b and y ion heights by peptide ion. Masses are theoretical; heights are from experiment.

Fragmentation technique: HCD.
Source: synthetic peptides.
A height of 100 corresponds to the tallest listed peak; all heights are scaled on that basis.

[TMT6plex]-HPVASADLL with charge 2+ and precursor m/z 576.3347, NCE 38
132.1019; I=6 (y1)
245.1860; I=12 (y2)
317.6974; I=53 (b4²⁺)
361.2133; I=30 (b5²⁺)
367.2291; I=100 (b1)
396.7319; I=5 (b6²⁺)
454.2454; I=73 (b7²⁺)
464.2819; I=6 (b2)
563.3503; I=34 (b3)
634.3874; I=16 (b4)
721.4194; I=6 (b5)
792.4565; I=4 (b6)
907.4835; I=45 (b7)
1020.5676; I=2 (b8)

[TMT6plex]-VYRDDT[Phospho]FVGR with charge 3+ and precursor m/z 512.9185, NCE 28
175.1190; I=18 (y1)
232.1404; I=10 (y2)
324.7052; I=7 (b3²⁺)
329.2386; I=6 (b1)
331.2088; I=15 (y3)
382.2186; I=21 (b4²⁺)
439.7321; I=100 (b5²⁺)
478.2773; I=59 (y4)
492.3019; I=7 (b2)
530.2391; I=9 (b6²⁺)
653.3076; I=8 (b8²⁺)
659.2913; I=4 (y5)
681.8182; I=5 (b9²⁺)

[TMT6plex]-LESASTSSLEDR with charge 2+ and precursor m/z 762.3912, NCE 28
175.1190; I=100 (y1)
290.1459; I=64 (y2)
343.2543; I=38 (b1)
419.1885; I=3 (y3)
472.2969; I=34 (b2)
532.2725; I=1 (y4)
559.3289; I=9 (b3)
619.3046; I=3 (y5)
630.3660; I=10 (b4)
706.3366; I=3 (y6)
717.3980; I=6 (b5)
807.3843; I=3 (y7)
818.4457; I=4 (b6)
894.4163; I=5 (y8)
905.4777; I=4 (b7)
965.4534; I=4 (y9)
992.5098; I=6 (b8)
1052.4855; I=13 (y10)
1105.5939; I=5 (b9)
1181.5281; I=13 (y11)
1234.6365; I=15 (b10)
1349.6633; I=17 (b11)

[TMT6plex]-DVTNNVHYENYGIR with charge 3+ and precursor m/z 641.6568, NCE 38
175.1190; I=36 (y1)
345.1971; I=17 (b1)
444.2656; I=29 (b2)
505.2668; I=11 (b7²⁺)
508.2878; I=5 (y4)
526.2514; I=17 (y8²⁺)
545.3132; I=26 (b3)
586.7985; I=3 (b8²⁺)
622.3307; I=25 (y5)
651.3198; I=4 (b9²⁺)
659.3562; I=64 (b4)
708.3412; I=4 (b10²⁺)
751.3734; I=41 (y6)
773.3991; I=100 (b5)
872.4675; I=40 (b6)
914.4366; I=89 (y7)
1009.5264; I=3 (b7)
1051.4956; I=49 (y8)
1150.5640; I=4 (y9)

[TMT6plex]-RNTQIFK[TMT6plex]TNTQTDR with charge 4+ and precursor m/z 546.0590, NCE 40
175.1190; I=100 (y1)
193.6393; I=12 (b1²⁺)
250.6608; I=8 (b2²⁺)
290.1459; I=4 (y2)
301.1846; I=8 (b3²⁺)
365.2139; I=20 (b4²⁺)
391.1936; I=12 (y3)
421.7559; I=12 (b5²⁺)
449.6151; I=12 (b7³⁺)
483.2977; I=24 (b8³⁺)
495.2901; I=12 (b6²⁺)
519.2521; I=12 (y4)
521.3120; I=24 (b9³⁺)
554.9946; I=16 (b10³⁺)
596.8278; I=28 (y8²⁺)
597.6808; I=20 (b11³⁺)
601.3619; I=12 (b3)
620.2998; I=16 (y5)
669.7056; I=60 (b13³⁺)
670.3620; I=92 (y9²⁺)
673.9191; I=8 (b7²⁺)
726.9041; I=24 (y10²⁺)
729.4205; I=8 (b4)
734.3428; I=16 (y6)
781.4644; I=8 (b9²⁺)
790.9333; I=8 (y11²⁺)
835.3904; I=24 (y7)

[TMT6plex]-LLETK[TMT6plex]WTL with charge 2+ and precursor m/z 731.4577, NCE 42
233.1496; I=2 (y2)
343.2543; I=100 (b1)
456.3383; I=48 (b2)
522.3469; I=33 (b5²⁺)
585.3809; I=65 (b3)
615.3865; I=12 (b6²⁺)
665.9104; I=8 (b7²⁺)
686.4286; I=26 (b4)
776.4868; I=16 (y4)
877.5345; I=20 (y5)
1006.5771; I=18 (y6)
1119.6611; I=19 (y7)

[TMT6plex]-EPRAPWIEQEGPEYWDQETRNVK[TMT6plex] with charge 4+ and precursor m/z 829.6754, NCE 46
306.6870; I=43 (b3²⁺)
342.2055; I=5 (b4²⁺)
359.2128; I=100 (b1)
373.2477; I=3 (y4²⁺)
376.2757; I=75 (y1)
390.7319; I=7 (b5²⁺)
423.7716; I=23 (y5²⁺)
456.2656; I=7 (b2)
475.3441; I=21 (y2)
483.7716; I=22 (b6²⁺)
488.2929; I=2 (y6²⁺)
540.3136; I=14 (b7²⁺)
552.3221; I=33 (y7²⁺)
589.3871; I=26 (y3)
604.8349; I=28 (b8²⁺)
609.8356; I=5 (y8²⁺)
612.3667; I=11 (b3)
668.8642; I=19 (b9²⁺)
683.4038; I=4 (b4)
702.8753; I=7 (y9²⁺)
733.3855; I=13 (b10²⁺)
761.8962; I=18 (b11²⁺)
784.4069; I=8 (y10²⁺)
810.4226; I=2 (b12²⁺)
846.5359; I=4 (y5)
874.9439; I=10 (b13²⁺)
925.9653; I=3 (y13²⁺)
966.5359; I=6 (b6)
1103.6371; I=4 (y7)
1208.6625; I=8 (b8)
1218.6639; I=3 (y8)